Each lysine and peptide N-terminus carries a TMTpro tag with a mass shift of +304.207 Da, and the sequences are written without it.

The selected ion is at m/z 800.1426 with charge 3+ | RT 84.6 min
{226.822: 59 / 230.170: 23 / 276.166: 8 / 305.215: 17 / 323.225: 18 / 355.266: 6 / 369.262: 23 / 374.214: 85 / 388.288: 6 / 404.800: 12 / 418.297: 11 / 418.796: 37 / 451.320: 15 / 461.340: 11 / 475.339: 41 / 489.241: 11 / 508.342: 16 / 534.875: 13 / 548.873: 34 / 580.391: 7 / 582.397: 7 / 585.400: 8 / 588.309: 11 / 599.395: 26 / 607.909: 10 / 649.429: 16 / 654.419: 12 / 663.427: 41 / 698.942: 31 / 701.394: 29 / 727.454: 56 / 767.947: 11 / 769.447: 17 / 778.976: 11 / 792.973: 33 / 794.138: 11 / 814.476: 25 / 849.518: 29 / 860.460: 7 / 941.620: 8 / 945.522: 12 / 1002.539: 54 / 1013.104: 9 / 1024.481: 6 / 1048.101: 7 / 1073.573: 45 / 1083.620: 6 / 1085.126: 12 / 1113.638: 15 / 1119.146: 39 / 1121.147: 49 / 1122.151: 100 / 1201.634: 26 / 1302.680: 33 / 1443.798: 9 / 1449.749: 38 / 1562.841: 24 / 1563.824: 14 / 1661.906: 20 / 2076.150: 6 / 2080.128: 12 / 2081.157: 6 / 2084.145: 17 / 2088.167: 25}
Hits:
1. KVLFTQAGMLLVDQAR 0.99
Formula: C96[13C]14H186N24[15N]4O28S
Calculated mass: 2397.4063 Da
Intensity explained: 57%
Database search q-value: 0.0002
Measured neutral mass: 2397.406 Da
Marked peaks:
mz,ion
374.214,y3
489.241,y4
588.309,y5
701.394,y6
814.476,y7
945.522,y8
1002.539,y9
1073.573,y10
1201.634,y11
1302.680,y12
1449.749,y13
1562.841,y14
1661.906,y15
369.262,b1^2
418.796,b2^2
475.339,b3^2
548.873,b4^2
599.395,b5^2
663.427,b6^2
698.942,b7^2
727.454,b8^2
792.973,b9^2
849.518,b10^2
1013.104,b13^2
654.419,b6-H2O^2
794.138,precursor-H2O^3
305.215,tag ion

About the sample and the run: Enzyme: trypsin. Acquisition was done on Orbitrap Fusion Lumos.